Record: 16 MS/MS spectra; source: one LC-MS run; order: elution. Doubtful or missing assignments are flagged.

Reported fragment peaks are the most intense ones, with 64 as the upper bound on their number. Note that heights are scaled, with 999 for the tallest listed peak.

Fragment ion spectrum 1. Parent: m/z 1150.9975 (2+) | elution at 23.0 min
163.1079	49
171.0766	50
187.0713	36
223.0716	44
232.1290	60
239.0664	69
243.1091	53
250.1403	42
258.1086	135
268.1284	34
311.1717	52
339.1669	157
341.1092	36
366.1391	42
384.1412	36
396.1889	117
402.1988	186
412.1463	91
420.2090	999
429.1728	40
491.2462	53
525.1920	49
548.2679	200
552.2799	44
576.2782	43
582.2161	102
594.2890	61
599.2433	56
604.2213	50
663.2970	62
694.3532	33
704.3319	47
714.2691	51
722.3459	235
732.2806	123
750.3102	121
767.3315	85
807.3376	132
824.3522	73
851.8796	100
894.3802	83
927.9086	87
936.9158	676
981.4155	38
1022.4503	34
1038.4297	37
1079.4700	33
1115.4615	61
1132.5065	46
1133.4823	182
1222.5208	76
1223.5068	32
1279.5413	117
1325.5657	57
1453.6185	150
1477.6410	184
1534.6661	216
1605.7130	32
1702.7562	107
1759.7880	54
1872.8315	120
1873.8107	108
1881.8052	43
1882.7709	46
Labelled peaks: no ion series assigned
Possible sequences: none found

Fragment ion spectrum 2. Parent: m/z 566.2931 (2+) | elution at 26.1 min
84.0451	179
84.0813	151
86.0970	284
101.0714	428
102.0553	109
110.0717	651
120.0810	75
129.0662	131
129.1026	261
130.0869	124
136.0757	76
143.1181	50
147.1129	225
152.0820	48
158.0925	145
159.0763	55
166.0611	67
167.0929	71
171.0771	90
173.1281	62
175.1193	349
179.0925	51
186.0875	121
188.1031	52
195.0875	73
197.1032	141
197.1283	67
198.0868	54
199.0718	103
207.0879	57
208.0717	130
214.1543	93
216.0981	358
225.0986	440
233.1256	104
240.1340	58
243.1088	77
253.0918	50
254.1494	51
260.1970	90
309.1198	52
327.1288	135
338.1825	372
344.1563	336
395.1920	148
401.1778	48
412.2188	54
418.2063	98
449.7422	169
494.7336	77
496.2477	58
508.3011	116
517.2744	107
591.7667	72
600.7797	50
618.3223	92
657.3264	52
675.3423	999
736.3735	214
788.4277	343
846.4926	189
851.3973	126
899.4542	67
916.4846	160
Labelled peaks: no ion series assigned
Possible sequences: unassigned

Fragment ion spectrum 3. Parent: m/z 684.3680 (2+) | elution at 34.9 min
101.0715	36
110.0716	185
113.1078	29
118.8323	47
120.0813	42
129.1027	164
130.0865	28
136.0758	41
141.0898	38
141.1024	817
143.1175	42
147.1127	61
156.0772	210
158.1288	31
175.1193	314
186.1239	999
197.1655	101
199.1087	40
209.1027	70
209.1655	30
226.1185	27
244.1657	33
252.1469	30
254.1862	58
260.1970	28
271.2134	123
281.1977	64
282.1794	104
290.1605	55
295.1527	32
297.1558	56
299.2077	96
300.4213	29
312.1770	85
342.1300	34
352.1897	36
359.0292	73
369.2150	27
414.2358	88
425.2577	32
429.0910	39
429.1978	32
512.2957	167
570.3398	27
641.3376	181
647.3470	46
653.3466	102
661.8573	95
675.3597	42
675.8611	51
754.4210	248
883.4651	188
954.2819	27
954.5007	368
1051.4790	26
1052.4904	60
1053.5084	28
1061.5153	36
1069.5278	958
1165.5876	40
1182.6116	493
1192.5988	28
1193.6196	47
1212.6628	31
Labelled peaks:
110.07: imm. H
158.13: a1
175.12: y1
186.12: b1
271.21: a2
281.20: b2-H2O
282.18: b2-NH3
295.15: y2-NH3
299.21: b2
312.18: y2
414.24: b3
425.26: y3
429.20: int. LDAE
512.30: y4
641.34: y5
675.36: p-H2O(2+)
675.86: p-NH3(2+)
754.42: y6
883.47: y7
954.50: y8
1069.53: y9
1165.59: y10-NH3
1182.61: y10
1193.62: b10
Possible sequences:
1. (cam)-KLDAEIESIHR (0.90)
PTMs: carbamidomethylation on the N-terminus
Formula: C58H98N18O20
Precursor error: +0.7 ppm

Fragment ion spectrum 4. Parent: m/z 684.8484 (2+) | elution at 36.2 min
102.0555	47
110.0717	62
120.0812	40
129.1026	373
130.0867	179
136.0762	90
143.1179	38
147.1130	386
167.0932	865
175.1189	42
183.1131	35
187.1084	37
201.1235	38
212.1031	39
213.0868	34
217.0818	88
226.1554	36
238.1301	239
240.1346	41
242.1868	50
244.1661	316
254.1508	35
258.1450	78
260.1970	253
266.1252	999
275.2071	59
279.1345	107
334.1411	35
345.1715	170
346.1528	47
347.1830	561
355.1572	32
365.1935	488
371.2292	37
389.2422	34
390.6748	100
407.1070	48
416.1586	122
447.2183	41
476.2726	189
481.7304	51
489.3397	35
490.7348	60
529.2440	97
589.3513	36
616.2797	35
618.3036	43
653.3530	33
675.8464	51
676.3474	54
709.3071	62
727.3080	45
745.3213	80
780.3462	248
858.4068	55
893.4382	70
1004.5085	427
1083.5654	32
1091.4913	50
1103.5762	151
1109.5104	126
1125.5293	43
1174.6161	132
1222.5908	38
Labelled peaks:
102.06: imm. E
110.07: imm. H
129.10: y1-H2O
130.09: y1-NH3
147.11: y1
167.09: a1
183.11: int. IS-H2O
201.12: int. IS
217.08: int. SE
238.13: a2
242.19: y2-H2O
260.20: y2
266.13: b2
346.15: b6-H2O(2+)
347.18: b3-H2O
355.16: b6(2+)
365.19: b3
371.23: y3-H2O
389.24: y3
390.67: b7(2+)
416.16: int. PSC(cam)A
447.22: b8(2+)
476.27: y4
481.73: b9-H2O(2+)
490.73: b9(2+)
529.24: int. PSC(cam)AI
589.35: y5
616.28: int. PSC(cam)AIS
675.85: p-H2O(2+)
676.35: p-H2O(2+) iso1
709.31: b6
780.35: b7
893.44: b8
1004.51: y9
1091.49: b10-H2O
1103.58: y10
1109.51: b10
1174.62: y11
1222.59: b11
Possible sequences:
1. (cam)-HAVPSC(cam)AISEIK (0.85)
PTMs: carbamidomethylation on the N-terminus and carbamidomethylation on C6
Formula: C58H97N17O19S
Precursor error: -3.3 ppm

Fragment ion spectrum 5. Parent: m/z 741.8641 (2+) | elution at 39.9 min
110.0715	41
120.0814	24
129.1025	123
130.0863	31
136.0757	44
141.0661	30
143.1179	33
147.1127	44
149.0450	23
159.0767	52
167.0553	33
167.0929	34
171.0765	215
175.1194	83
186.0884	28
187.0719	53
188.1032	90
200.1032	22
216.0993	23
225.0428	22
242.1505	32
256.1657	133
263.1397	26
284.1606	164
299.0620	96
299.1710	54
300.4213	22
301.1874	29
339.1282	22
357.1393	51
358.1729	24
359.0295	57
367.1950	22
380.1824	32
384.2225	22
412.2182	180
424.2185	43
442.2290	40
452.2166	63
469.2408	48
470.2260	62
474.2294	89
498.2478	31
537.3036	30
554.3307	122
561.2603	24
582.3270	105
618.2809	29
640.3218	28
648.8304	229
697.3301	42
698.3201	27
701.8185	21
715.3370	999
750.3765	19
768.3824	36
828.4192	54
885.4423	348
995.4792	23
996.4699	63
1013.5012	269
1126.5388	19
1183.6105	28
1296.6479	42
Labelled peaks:
159.08: a2
171.08: int. P(ox)G
175.12: y1
186.09: int. QG
187.07: b2
242.15: int. IQ
284.16: int. P(ox)GI
299.17: int. GIQ
339.13: b4-H2O
357.14: b4
358.17: y7(2+)
412.22: int. P(ox)GIQ
442.23: a5
452.22: b5-H2O
469.24: int. P(ox)GIQG
470.23: b5
474.23: y4
498.25: y10-H2O(2+)
561.26: y5
582.33: int. P(ox)GIQGL
618.28: y6
640.32: y13-NH3(2+)
648.83: y13(2+)
697.33: y7-H2O
698.32: y7-NH3
715.34: y7
750.38: b8-H2O
768.38: b8
828.42: y8
885.44: y9
995.48: y10-H2O
996.47: y10-NH3
1013.50: y10
1183.61: y12
1296.65: y13
Possible sequences:
1. GEP(ox)GIQGLPGSP(ox)GER (0.75)

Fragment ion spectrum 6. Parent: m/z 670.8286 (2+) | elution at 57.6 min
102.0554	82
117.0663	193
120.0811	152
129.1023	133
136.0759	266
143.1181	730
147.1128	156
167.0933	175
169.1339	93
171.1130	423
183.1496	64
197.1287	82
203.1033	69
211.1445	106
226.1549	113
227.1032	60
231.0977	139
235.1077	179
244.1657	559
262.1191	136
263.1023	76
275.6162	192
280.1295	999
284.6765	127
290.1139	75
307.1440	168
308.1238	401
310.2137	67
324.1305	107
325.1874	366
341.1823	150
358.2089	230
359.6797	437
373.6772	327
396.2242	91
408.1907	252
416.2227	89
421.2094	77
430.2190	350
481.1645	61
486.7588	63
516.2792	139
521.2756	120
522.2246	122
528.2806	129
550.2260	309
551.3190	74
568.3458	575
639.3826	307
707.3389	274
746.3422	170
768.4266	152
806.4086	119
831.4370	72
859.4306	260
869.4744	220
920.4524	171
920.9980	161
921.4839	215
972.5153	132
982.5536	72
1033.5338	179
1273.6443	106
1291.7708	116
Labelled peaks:
102.06: imm. E
117.07: a1
129.10: y1-H2O
136.08: imm. Y
147.11: y1
280.13: a2
290.11: b2-H2O
307.14: y2
308.12: b2
408.19: y3
421.21: b3
521.28: y4
707.34: y6
806.41: y7
920.45: y8
1033.53: y9
Possible sequences:
1. (cam)-SYLNVGEITC(cam)K (0.65)

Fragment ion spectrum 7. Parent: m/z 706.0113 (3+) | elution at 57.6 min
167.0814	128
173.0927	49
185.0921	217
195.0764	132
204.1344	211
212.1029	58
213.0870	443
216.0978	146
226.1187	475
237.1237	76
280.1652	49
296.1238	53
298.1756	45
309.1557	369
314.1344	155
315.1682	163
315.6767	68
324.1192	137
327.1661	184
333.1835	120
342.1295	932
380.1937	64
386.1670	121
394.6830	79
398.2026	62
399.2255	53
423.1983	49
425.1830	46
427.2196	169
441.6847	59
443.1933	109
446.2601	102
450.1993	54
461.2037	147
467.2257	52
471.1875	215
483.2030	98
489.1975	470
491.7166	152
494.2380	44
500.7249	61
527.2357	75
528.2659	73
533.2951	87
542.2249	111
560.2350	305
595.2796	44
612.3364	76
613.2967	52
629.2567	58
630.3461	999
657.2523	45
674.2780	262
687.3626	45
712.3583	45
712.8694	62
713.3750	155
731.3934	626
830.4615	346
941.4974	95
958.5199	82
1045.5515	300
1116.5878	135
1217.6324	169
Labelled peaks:
173.09: int. TA
185.09: a2
195.08: b2-H2O
204.13: y2
212.10: int. NP
213.09: b2
216.10: int. SQ
226.12: int. PQ
280.17: int. VTP-H2O
298.18: int. VTP
309.16: int. PQT-H2O
314.13: a3
315.17: y3-H2O
315.68: y6(2+)
324.12: b3-H2O
327.17: int. PQT
342.13: b3
398.20: int. PQTA
399.23: int. TPSL
427.22: int. PSLE
446.26: y4
461.20: a4
471.19: b4-H2O
489.20: b4
533.30: y5
542.22: b5-H2O
560.24: b5
612.34: y6-H2O
613.30: int. PQTASQ
630.35: y6
657.25: b6-NH3
674.28: b6
712.87: y14-H2O(2+)
731.39: y7
830.46: y8
941.50: y9-NH3
958.52: y9
1045.55: y10
1116.59: y11
1217.63: y12
Possible sequences:
1. (+26)-EGEFANPQTASQVTPSLEGK (0.90)
PTMs: an acetaldehyde adduct on the N-terminus
Precursor error: +0.0 ppm

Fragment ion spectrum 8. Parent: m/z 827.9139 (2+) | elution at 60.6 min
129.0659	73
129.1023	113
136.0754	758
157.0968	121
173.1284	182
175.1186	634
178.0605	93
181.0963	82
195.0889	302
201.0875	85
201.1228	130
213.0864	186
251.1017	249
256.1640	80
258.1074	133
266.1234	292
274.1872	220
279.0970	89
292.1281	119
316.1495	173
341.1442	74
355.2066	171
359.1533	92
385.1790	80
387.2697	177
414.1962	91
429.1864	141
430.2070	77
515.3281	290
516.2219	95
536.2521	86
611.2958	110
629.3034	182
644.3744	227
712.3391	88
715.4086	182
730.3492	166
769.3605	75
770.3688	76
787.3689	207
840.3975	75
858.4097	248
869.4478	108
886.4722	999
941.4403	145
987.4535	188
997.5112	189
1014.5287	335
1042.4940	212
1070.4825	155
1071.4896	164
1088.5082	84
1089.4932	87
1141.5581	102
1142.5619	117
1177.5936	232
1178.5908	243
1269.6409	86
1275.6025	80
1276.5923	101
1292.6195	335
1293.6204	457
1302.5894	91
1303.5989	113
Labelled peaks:
129.10: a2
157.10: b2
201.12: y2-NH3
256.16: b3
355.21: y3
769.36: y15-NH3(2+)
941.44: y8
1042.49: y9
1071.49: b11
1141.56: y10
1142.56: y10 iso1
Possible sequences:
1. VGVEGAVTGWDLDHAK as its M+1 isotope (0.90)
PTMs: none
Formula: C73H112N20O24

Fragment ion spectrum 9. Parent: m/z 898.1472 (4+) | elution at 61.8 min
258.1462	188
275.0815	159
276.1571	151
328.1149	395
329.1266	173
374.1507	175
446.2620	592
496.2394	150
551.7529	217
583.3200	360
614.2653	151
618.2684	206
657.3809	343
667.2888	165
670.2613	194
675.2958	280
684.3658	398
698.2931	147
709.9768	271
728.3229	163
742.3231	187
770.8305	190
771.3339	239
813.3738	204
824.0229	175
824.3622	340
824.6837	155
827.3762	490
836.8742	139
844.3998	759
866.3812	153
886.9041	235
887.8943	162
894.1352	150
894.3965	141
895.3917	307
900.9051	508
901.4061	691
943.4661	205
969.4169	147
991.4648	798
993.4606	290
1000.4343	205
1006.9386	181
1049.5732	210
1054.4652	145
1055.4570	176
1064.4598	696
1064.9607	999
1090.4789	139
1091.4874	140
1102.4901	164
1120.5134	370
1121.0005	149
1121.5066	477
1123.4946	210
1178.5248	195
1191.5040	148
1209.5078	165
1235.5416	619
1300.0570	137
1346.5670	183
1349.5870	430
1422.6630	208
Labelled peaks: no ion series assigned
Possible sequences: no peptide assigned

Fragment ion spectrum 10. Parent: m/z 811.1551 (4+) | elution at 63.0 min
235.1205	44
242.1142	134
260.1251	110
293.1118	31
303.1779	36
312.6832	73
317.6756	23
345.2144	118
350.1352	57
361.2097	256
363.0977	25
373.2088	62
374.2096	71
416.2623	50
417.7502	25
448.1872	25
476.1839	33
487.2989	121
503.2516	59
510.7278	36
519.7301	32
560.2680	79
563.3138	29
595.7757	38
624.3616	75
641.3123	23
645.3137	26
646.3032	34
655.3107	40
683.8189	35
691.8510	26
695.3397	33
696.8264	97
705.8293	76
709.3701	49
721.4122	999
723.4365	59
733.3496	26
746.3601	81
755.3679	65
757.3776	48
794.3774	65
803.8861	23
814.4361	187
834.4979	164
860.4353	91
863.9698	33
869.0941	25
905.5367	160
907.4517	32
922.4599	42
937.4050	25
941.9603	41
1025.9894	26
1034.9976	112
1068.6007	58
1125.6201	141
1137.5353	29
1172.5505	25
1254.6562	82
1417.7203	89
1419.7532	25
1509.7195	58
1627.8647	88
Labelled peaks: no ion series assigned
Possible sequences: unknown

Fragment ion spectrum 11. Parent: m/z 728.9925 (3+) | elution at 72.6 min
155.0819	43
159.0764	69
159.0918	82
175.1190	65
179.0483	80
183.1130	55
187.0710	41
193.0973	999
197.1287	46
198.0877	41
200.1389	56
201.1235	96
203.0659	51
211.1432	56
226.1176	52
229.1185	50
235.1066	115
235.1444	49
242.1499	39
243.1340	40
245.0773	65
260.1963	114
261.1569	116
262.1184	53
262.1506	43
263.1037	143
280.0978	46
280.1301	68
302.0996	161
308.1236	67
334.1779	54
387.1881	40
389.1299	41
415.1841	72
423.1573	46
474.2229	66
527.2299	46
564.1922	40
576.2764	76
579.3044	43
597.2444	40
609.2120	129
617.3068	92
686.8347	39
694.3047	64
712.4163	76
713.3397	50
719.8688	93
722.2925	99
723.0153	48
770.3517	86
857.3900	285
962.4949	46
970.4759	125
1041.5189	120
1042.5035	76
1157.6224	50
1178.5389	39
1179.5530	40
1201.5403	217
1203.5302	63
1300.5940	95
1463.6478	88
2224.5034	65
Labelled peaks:
159.08: int. EG-CO
159.09: imm. W
183.11: int. IS-H2O
187.07: int. EG
193.10: a1
201.12: int. IS
203.07: int. SD
245.08: int. DE
261.16: y2
280.13: a2
302.10: int. DEG
308.12: b2
334.18: int. GIY
389.13: int. SDEG
415.18: int. DEGI
423.16: b3
576.28: y4
609.21: b5
694.30: a6
713.34: y5
722.29: b6
770.35: y6
857.39: y7
970.48: y8
1041.52: y9
1201.54: y10
1300.59: y11
1463.65: y12
Possible sequences:
1. (cam)-YSDEGIYVC(cam)AISGHWENK (0.75)

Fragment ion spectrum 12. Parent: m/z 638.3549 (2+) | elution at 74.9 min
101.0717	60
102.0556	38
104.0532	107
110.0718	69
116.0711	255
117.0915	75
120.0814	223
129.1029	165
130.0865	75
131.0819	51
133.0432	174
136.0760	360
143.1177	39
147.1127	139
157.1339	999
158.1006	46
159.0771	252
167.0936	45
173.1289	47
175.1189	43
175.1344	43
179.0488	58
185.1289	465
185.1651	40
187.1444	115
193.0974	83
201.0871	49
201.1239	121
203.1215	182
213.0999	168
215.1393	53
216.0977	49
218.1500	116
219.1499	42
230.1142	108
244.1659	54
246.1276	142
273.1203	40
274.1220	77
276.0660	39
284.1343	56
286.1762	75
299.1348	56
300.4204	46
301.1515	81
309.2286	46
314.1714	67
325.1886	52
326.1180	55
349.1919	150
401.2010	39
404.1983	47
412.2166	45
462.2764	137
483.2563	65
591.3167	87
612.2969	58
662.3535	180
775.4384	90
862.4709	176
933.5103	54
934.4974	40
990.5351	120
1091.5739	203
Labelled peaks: no ion series assigned
Possible sequences: none found

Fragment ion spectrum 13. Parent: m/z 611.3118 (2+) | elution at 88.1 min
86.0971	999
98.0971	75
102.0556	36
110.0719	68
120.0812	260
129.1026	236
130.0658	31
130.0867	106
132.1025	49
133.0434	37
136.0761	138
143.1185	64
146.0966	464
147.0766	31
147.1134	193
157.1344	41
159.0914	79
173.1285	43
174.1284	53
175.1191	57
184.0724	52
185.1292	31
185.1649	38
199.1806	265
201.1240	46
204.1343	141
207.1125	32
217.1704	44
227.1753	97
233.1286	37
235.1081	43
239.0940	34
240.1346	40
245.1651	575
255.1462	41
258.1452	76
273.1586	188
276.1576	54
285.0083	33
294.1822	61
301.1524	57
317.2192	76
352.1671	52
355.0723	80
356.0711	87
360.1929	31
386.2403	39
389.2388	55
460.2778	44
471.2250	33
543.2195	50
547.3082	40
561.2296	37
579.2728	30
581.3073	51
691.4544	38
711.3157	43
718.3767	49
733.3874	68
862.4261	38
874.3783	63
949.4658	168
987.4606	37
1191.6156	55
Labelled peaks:
86.10: imm. L/I
98.10: a1
102.06: imm. E
120.08: imm. F
129.10: y1-H2O
130.09: y1-NH3
147.11: y1
157.13: int. AI-CO
159.09: imm. W
185.13: int. AI
207.11: int. FS-CO
235.11: int. FS
245.17: a2
255.15: b2-H2O
258.15: y2-H2O
273.16: b2
276.16: y2
360.19: b3
389.24: y3
460.28: y4
471.23: b4-H2O
547.31: y5
733.39: y6
862.43: y7
949.47: y8
Possible sequences:
1. (+26)-VFSEWSAIEK (0.85)
PTMs: an acetaldehyde adduct on the N-terminus
Precursor error: +1.1 ppm

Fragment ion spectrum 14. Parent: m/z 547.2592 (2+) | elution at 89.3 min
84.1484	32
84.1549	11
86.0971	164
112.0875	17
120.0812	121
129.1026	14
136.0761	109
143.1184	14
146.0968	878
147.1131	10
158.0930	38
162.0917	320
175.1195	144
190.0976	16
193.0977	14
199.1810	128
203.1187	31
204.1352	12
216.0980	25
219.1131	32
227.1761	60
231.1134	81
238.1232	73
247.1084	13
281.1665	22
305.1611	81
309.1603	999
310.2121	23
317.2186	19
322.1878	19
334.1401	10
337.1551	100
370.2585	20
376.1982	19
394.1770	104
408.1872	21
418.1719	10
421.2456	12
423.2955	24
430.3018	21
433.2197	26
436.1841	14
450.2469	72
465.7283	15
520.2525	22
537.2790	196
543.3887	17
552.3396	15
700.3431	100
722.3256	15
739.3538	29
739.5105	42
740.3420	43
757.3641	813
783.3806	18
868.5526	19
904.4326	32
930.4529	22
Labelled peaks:
112.09: imm. R-NH3
120.08: imm. F
136.08: imm. Y
158.09: y1-NH3
162.09: a1
175.12: y1
216.10: int. SGA
219.11: int. AF
305.16: y2-NH3
309.16: a2
322.19: y2
337.16: b2
376.20: y3-NH3
394.18: b3
433.22: y4-NH3
450.25: y4
520.25: y5-NH3
537.28: y5
700.34: y6
739.35: y7-H2O
740.34: y7-NH3
757.36: y7
904.43: y8
Possible sequences:
1. (+26)-YFGYSGAFR (0.80)

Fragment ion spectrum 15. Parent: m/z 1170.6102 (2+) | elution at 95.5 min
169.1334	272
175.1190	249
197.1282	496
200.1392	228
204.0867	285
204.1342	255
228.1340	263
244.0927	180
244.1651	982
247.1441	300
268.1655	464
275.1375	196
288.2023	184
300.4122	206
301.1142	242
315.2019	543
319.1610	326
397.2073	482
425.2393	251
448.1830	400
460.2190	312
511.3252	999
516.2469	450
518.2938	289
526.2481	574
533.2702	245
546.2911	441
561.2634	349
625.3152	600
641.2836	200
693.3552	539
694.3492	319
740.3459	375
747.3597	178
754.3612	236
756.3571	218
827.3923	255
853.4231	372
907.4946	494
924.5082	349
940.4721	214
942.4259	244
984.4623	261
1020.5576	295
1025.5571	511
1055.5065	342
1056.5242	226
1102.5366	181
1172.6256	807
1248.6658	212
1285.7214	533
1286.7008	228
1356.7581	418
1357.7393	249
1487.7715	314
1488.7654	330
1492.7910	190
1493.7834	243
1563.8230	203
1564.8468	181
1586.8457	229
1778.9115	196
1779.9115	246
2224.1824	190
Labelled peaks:
204.13: y2
319.16: y3
448.18: b4
533.27: a5
546.29: y5
561.26: b5
693.36: y6
907.49: y8
1020.56: y9
1248.67: y11
1492.79: y13
1493.78: y13 iso1
1563.82: y14
1778.91: y16
1779.91: y16 iso1
Possible sequences:
1. FGENISQAMLDIITLFNLDGK as its M+1 isotope (0.85)
PTMs: none
Formula: C105H167N25O33S

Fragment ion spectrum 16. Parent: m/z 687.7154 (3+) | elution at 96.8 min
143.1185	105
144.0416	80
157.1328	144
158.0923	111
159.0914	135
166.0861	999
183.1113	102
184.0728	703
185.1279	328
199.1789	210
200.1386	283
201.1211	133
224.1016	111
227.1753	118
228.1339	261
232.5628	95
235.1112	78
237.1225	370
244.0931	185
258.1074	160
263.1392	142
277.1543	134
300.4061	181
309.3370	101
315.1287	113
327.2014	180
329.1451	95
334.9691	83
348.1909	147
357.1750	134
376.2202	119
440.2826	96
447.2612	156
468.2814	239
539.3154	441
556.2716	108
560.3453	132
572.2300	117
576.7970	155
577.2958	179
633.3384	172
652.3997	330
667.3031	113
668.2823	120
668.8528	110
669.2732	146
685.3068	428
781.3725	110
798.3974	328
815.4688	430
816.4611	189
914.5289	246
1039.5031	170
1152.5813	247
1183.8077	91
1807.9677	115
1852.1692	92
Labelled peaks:
166.09: y1
200.14: a2
228.13: b2
237.12: y2
315.13: int. NEA
329.15: int. EAQ
348.19: int. ALY
357.18: b3
376.22: int. LYV
447.26: int. ALYV
468.28: int. PSGLL
539.32: int. PSGLLA
556.27: b5
667.30: b6-H2O
668.28: b6-NH3
685.31: b6
781.37: b7-NH3
798.40: b7
1039.50: b10
1152.58: b11
1807.97: b17-NH3
Possible sequences:
1. LNEAQEIPSGLLALYVLAF (0.99)
PTMs: none
Formula: C97H153N21O28
Precursor error: +2.4 ppm
Peptide ends: one end was not made by the enzyme

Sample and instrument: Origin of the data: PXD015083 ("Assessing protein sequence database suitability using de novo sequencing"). The study evaluates automated de novo peptide sequencing as a way to judge whether tandem mass spectra contain peptide spectra and whether a protein sequence database suits a sample from unsequenced species or mixed communities. Various samples were analysed, including human cells, nematodes, insects, cave bear bone, fish hydrogel and glacial silt; this run is the ampullae of Lorenzini hydrogel from a little skate. The sample: organism: Leucoraja erinacea (little skate); material: ampullae of Lorenzini hydrogel; extract: tryptic digest, MCX solid phase extraction. Proteolytic enzyme: trypsin. Fragmentation: HCD.